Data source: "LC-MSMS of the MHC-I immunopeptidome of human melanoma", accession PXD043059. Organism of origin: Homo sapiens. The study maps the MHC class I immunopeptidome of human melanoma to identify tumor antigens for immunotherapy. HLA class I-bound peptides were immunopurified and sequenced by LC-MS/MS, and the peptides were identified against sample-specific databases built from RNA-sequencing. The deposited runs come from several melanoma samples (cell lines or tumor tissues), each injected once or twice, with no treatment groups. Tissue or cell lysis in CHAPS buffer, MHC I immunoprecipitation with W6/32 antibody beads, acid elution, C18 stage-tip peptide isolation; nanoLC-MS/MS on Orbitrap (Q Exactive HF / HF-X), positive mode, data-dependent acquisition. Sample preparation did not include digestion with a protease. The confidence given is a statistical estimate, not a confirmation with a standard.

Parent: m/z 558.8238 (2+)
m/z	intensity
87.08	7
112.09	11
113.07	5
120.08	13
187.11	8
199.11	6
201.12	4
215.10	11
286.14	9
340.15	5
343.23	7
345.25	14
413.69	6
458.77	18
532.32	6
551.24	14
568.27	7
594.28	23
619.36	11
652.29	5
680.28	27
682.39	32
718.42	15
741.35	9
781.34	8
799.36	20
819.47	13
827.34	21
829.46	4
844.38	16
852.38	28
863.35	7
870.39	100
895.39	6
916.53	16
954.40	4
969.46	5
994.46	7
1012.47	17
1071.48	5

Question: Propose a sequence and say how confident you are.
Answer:
1. TVPTVSPFLR | secure

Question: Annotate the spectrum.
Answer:
- 532.32: y4
- 619.36: y5
- 718.42: y6
- 819.47: y7
- 916.53: y8
- 458.77: y8 2+
- 201.12: b2
- 112.09: immonium R-NH3
- 120.08: immonium F